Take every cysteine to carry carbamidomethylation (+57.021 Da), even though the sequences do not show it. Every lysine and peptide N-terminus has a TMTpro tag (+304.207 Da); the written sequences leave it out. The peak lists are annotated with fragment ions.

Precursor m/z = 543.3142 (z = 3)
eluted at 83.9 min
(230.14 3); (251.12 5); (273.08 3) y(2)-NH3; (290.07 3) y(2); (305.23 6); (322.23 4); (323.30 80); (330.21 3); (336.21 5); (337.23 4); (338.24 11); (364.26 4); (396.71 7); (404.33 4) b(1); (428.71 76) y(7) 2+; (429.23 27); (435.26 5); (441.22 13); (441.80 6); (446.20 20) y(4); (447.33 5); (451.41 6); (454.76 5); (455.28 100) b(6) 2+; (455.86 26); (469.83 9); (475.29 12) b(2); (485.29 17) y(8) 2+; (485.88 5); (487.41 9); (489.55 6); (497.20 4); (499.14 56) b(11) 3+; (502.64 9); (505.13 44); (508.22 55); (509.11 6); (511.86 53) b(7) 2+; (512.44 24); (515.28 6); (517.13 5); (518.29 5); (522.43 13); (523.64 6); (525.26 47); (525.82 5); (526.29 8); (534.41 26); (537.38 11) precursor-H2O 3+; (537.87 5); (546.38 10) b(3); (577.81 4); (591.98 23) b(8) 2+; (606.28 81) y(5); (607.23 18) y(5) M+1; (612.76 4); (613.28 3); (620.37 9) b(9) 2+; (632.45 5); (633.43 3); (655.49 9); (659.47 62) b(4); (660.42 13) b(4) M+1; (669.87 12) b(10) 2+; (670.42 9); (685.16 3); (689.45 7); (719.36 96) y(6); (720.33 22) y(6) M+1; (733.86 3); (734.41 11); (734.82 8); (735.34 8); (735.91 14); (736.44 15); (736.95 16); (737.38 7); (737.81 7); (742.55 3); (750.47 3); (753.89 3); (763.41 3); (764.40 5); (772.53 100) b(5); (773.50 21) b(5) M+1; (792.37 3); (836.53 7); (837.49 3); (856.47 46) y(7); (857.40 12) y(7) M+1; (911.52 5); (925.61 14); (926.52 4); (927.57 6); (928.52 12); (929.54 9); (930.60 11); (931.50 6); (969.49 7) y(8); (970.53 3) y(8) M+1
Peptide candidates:
  VAALLHLCGVRD - 99%
Theoretical neutral mass: 1626.9200 Da
Mass error: +0.5 ppm
Share of listed intensity explained: 54%
Bonds covered: 11 of 11
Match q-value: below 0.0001
Source protein: Putative methyltransferase (KY5_2154, A0A291Q6E0)
Protein's organism: Streptomyces formicae
Precursor neutral mass: 1626.921 Da

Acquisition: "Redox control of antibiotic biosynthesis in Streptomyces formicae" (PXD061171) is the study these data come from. The sample comes from Streptomyces formicae. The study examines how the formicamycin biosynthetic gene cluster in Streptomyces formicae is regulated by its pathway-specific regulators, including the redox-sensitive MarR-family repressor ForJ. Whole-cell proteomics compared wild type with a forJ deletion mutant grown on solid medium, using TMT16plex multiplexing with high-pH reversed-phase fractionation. The sample: material: whole-cell biomass; medium: SFM agar; time: 5 days growth. Enzymatic digestion was performed using trypsin. The peptide ions were fragmented by CID; the mass spectrometer was Orbitrap Eclipse. Fragments were measured at unit resolution, so match them within 0.5 m/z.